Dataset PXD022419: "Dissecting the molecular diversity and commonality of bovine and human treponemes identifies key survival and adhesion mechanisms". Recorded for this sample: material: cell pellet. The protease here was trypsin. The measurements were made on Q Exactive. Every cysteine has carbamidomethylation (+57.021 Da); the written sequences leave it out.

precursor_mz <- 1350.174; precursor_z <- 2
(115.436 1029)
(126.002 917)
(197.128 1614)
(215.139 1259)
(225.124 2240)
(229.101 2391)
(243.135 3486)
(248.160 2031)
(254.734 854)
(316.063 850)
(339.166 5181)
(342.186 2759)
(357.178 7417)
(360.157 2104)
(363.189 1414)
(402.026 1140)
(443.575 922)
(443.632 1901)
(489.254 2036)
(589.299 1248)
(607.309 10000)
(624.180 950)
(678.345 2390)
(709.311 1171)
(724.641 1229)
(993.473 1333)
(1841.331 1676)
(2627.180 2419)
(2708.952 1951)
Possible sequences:
- ELNIPMLFIGTGEQYSDIAPFDTK [0.90]
PTMs: none
Chemical formula: C123H187N27O39S
Share of listed intensity explained: 72%
Bonds covered: 7 of 23
Protein: Signal recognition particle-docking protein FtsY (ftsY, A0A0B7GXF9)
Measured neutral mass: 2698.333 Da
Residues the ladder does not order: E1-L2, I4-Y15, S16-I18, P20-F21, T23-K24
Peak assignments: 607.309 [y5], 357.178 [b3], 339.166 [b3-H2O], 243.135 [b2], 342.186 [internal-IPM], 229.101 [internal-PM], 678.345 [y6], 225.124 [b2-H2O], 360.157 [internal-PFD], 489.254 [internal-PMLF], 248.160 [y2], 363.189 [y3], 993.473 [y9], 215.139 [a2], 589.299 [y5-H2O]